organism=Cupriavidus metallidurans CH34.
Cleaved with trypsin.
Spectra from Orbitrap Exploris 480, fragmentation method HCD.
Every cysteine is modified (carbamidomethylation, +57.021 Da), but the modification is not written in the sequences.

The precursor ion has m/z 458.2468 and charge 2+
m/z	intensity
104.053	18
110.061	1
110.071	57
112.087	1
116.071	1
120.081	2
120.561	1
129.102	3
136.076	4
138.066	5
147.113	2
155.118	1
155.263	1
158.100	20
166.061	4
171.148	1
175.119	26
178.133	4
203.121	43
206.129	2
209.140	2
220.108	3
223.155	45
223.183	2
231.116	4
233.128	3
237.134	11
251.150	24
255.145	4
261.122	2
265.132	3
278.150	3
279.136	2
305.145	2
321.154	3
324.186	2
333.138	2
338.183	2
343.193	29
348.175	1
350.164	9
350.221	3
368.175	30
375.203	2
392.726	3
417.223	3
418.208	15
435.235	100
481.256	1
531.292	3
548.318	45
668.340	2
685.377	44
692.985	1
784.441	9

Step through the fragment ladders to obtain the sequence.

Taking the precursor at m/z 458.2468 with its charge of 2+, we get a neutral mass of 914.479 Da.

y-ion series, C-terminus onward, starting at 19.018 (water plus a proton):
y1 175.119: +156.101 = R
y2 338.183: +163.064 = Y
y3 435.235: +97.052 = P
y4 548.318: +113.083 = L/I
y5 685.377: +137.059 = H
y6 784.441: +99.064 = V
The gap from the last y ion to the whole peptide (MH+) is 131.05, which corresponds to M

Reading the b ions from the N-terminus, with a proton (1.007) as the start:
b2 231.116: +230.109 = maybe E + T, or M + V; order not shown
b3 368.175: +137.059 = H
b4 481.256: +113.081 = L/I
The last b ion falls 416.22 short of MH+ minus water, which corresponds to an unread stretch

MVHIPYR is the matched peptide, and its calculated mass is 914.480 Da. Caveat: nothing in these steps tells L from I.

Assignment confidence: almost certain
Identified fragments: 104.053 immonium M; 110.071 immonium H; 112.087 immonium R-NH3; 136.076 immonium Y; 175.119 y1; 203.121 a2; 209.140 internal-VH-CO; 223.155 internal-HI-CO; 231.116 b2; 233.128 internal-PY-CO; 237.134 internal-VH; 251.150 internal-HI; 261.122 internal-PY; 321.154 y2-NH3; 338.183 y2; 343.193 y5++; 350.164 b3-H2O; 350.221 internal-VHI; 368.175 b3; 392.726 y6++; 417.223 y3-H2O; 418.208 y3-NH3; 435.235 y3; 481.256 b4; 531.292 y4-NH3; 548.318 y4; 685.377 y5; 784.441 y6